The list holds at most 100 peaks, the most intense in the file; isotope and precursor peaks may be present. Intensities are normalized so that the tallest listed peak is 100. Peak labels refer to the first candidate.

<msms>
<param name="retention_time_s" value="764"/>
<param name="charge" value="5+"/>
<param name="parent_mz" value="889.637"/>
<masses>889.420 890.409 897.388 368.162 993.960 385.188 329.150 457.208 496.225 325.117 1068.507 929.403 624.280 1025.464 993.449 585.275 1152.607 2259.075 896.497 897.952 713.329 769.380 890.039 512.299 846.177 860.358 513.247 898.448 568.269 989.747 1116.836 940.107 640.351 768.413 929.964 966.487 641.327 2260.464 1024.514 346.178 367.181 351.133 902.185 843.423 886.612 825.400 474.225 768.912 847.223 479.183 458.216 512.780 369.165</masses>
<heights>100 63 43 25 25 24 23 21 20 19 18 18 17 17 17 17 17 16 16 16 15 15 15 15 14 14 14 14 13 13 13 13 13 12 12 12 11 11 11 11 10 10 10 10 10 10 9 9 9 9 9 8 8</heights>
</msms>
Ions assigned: 512.299 = y4, 640.351 = y5 +Q, 768.413 = y6 +Q, 1024.514 = y8 +QQ, 512.780 = y8^2, 1152.607 = y9 +Q, 329.150 = b3 +AEQ, 457.208 = b4 +Q, 585.275 = b5 +Q, 713.329 = b6 +Q, 929.403 = b15-NH3^2, 993.449 = b16-NH3^2, 385.188 = QQQ internal, 513.247 = QQQQ internal
Proposed sequence: AEQQQQQQQQQQQQHQHQQQQQQQQQQQQQQHLSR
Confidence in the match: toss-up
Close rivals: none

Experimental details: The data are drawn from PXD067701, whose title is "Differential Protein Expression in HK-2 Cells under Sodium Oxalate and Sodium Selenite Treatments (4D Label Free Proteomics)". The biological source of the sample is Homo sapiens. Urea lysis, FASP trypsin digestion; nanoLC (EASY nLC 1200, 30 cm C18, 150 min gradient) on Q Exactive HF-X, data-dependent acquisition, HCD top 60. Digestion: trypsin. Fragmentation | HCD.